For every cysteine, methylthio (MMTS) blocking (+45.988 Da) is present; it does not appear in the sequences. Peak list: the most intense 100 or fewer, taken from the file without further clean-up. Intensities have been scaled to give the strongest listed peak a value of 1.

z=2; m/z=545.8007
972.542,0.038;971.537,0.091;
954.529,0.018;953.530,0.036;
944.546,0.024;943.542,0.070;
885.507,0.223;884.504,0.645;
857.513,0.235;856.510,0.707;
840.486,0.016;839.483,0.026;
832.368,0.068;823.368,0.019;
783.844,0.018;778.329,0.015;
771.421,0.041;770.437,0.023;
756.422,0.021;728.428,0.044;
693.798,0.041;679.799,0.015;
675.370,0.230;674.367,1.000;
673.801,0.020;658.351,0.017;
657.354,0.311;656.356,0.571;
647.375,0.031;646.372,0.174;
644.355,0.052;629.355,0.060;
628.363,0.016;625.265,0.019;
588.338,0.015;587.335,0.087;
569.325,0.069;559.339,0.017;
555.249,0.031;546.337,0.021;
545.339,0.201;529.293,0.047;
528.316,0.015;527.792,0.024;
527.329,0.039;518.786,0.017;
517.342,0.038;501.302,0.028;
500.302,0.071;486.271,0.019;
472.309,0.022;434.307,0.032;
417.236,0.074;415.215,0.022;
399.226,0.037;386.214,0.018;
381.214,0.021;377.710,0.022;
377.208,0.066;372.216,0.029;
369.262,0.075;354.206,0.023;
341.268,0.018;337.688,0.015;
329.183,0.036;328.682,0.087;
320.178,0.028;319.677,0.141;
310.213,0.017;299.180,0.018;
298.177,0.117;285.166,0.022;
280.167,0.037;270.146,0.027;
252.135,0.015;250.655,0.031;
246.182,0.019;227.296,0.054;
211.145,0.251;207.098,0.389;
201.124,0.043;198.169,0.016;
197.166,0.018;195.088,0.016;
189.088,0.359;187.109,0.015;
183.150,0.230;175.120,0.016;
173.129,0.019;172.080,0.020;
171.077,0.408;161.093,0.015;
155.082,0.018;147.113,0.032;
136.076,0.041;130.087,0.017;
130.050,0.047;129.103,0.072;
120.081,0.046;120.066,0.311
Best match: RVIMSSPLST (99%)
Mods: none
Chemical formula: C46H83N13O15S
Monoisotopic mass: 1089.5852 Da
Mass error: +1.5 ppm
Protein: Large ribosomal subunit protein uL24z (RPL26A, P51414)
Cleavage: one end was not made by the enzyme
Order taken from the database: R1-I3
Explained peaks: 674.367 [b6+], 856.510 [a8+], 884.504 [b8+], 656.356 [b6-H2O+], 207.098 [y2+], 189.088 [y2-H2O+], 120.066 [y1+], 657.354 [b6-H2O+ 13C], 211.145 [internal PL], 857.513 [a8+ 13C], 183.150 [internal PL-CO], 675.370 [b6+ 13C], 885.507 [b8+ 13C], 646.372 [a6+], 298.177 [internal SPL], 971.537 [b9+], 328.682 [b6-H2O++], 587.335 [b5+], 369.262 [b3+], 417.236 [y4+], 500.302 [b4+], 943.542 [a9+], 569.325 [b5-H2O+], 377.208 [b7-H2O++], 201.124 [internal LS], 771.421 [b7+], 972.542 [b9+ 13C], 280.167 [internal SPL-H2O], 399.226 [y4-H2O+], 329.183 [b6-H2O++ 13C], 953.530 [b9-H2O+], 647.375 [a6+ 13C], 501.302 [b4+ 13C], 944.546 [a9+ 13C], 377.710 [b7-H2O++ 13C], 285.166 [b5-H2O++], 472.309 [a4+], 486.271 [b9++], 173.129 [internal LS-CO], 299.180 [internal SPL 13C], 386.214 [b7++], 954.529 [b9-H2O+ 13C], 341.268 [a3+], 559.339 [a5+], 588.338 [b5+ 13C], 337.688 [b6++]

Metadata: The biological source of the sample is Arabidopsis thaliana. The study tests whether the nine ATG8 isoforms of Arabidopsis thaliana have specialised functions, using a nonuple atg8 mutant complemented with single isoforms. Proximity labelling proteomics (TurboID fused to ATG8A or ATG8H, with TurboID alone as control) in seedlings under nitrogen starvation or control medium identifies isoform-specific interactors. Conditions of this sample: strain: Col-0; material: seedlings, 7-day-old; extract: streptavidin pull-down of biotinylated proteins, on-bead trypsin digest. For digestion, trypsin was used. Acquisition: HCD on Orbitrap Exploris 480.